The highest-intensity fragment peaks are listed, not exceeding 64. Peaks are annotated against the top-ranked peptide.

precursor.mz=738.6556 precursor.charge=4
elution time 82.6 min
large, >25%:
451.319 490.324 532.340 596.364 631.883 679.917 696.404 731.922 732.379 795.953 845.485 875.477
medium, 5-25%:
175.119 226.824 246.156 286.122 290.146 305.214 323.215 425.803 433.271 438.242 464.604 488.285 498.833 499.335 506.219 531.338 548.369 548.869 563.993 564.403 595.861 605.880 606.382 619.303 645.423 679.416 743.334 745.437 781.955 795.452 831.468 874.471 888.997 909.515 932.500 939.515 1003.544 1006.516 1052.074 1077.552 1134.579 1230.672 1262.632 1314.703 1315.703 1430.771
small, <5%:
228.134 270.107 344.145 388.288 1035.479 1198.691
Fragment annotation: 175.119 is y1, 228.134 is int. QV, 290.146 is y2, 305.214 is cleaved tag, 425.803 is b2++, 490.324 is b3++, 506.219 is y4, 596.364 is b5++, 619.303 is y5, 631.883 is b6++, 696.404 is b7++, 731.922 is b8++, 795.953 is b9++, 845.485 is b10++, 909.515 is b11++, 932.500 is y8, 1003.544 is y9, 1052.074 is b14-H2O++, 1134.579 is y10, 1262.632 is y11
Likeliest peptide: (tmtpro)-LK(tmtpro)EPDAEAQVQMATVLISEDR
Certainty: near certain, 99%
Alternative assignments: none found
Mass error: +0.1 ppm
Intensity explained: 49%
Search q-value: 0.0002
Protein: Uncharacterized protein (Bd3119, Q6MIN4)
Species: Bdellovibrio bacteriovorus
Neutral mass: 2950.593 Da
Stretches of unproven order: L1-K2, P4-D5, T14-L16, S18-E19
Probable co-eluting peptide: (tmtpro)-QVIDDMATDATMFDVNK(tmtpro)K(tmtpro) (4+, m/z 739.40): 451.319 is y1, 532.340 is b2, 645.423 is b3, 875.477 is b5, 1006.516 is b6, 1077.552 is b7

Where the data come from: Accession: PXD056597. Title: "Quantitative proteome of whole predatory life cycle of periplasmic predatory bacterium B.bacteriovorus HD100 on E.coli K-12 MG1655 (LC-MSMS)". Material from Bdellovibrio bacteriovorus HD100 was analysed. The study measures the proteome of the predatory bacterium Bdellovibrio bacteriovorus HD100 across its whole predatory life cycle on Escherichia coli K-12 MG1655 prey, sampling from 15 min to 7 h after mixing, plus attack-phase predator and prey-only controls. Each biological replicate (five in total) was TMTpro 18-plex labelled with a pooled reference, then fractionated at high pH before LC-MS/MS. Sample conditions: strain: HD100 and K-12 MG1655; material: cell pellet; genotype: wild type; medium: Ca/HEPES buffer. The sample was digested using trypsin. Run on Orbitrap Fusion Lumos.